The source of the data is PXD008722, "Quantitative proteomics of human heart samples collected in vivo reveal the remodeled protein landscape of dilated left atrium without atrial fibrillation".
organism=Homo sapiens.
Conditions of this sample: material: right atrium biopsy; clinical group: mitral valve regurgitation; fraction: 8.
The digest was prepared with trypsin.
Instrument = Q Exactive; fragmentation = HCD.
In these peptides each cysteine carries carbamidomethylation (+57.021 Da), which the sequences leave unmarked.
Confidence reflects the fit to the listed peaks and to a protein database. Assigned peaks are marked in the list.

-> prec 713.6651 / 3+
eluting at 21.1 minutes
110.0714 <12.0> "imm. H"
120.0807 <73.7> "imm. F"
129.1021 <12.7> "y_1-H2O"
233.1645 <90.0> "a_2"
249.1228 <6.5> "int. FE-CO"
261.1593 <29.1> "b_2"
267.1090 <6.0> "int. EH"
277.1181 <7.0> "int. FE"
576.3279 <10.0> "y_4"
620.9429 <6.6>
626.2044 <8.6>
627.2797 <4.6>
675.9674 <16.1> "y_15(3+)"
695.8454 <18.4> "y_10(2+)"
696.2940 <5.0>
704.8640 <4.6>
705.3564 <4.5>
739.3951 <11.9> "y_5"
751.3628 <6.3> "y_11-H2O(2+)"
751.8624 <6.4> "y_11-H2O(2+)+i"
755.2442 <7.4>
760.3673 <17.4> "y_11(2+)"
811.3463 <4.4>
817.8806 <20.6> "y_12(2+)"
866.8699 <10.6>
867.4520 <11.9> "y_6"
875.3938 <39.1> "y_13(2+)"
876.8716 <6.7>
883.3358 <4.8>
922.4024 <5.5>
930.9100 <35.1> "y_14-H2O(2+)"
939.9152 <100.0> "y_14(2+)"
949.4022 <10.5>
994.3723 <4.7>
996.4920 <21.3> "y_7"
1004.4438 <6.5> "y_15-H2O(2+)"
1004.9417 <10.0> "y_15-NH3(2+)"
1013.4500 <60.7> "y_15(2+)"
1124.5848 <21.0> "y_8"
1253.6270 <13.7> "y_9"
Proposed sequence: LFEDDEHEKEQYCIRK
Assignment confidence: 99%
Modifications: only the fixed ones; Calculated monoisotopic mass: 2137.9739 Da; Mass error: -0.2 ppm; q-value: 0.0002; Taxon: Homo sapiens; Neutral mass: 2137.973 Da; Stretches of unproven order: C13-K16